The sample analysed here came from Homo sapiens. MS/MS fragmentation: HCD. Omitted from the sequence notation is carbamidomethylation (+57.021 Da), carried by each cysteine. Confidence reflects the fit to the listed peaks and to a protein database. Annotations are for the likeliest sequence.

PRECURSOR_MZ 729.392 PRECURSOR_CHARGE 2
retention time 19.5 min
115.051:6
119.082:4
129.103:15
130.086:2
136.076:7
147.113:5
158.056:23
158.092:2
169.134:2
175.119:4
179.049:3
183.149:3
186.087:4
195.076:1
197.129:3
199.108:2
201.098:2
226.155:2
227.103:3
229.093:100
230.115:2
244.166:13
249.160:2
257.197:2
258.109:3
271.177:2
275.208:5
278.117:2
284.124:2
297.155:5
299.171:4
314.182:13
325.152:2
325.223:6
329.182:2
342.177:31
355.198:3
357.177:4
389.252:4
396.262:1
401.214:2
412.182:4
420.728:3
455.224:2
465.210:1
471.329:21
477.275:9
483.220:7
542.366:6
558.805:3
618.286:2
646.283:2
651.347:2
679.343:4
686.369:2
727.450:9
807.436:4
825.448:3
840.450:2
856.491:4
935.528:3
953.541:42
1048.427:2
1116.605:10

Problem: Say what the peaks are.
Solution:
y1: 147.113
y2: 275.208
y4: 471.329
y5: 542.366
y7: 727.450
y8: 856.491
y9: 953.541
y9++: 477.275
y10: 1116.605
y10++: 558.805
b1: 158.056
b2: 229.093
b3: 342.177
y1-H2O: 129.103
y1-NH3: 130.086
y2-H2O: 257.197
y9-H2O: 935.528
b3-NH3: 325.152
a2: 201.098
a3: 314.182
internal-GQ-CO: 158.092
internal-PV-CO: 169.134
internal-GQ: 186.087
internal-PV: 197.129
internal-PE-CO: 199.108
internal-PE: 227.103
internal-PEG: 284.124
internal-QAP: 297.155
internal-PVK: 325.223
internal-APVK: 396.262
internal-PEGQ: 412.182
internal-PEGQA: 483.220
immonium Y: 136.076

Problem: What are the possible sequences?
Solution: [Carbamyl]-NALYPEGQAPVKK (confidence 0.99)

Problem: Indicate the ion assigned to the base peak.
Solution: mz=229.093; ion=b2; description=the first 2 residues (NA), charge 1+

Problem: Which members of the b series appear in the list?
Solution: b1, b2 and b3.

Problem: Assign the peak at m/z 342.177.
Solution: You are looking at b3 at m/z 342.177, which corresponds to the first 3 residues (NAL), charge 1+.

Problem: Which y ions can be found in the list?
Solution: y1, y2, y4, y5, y7, y8, y9 and y10.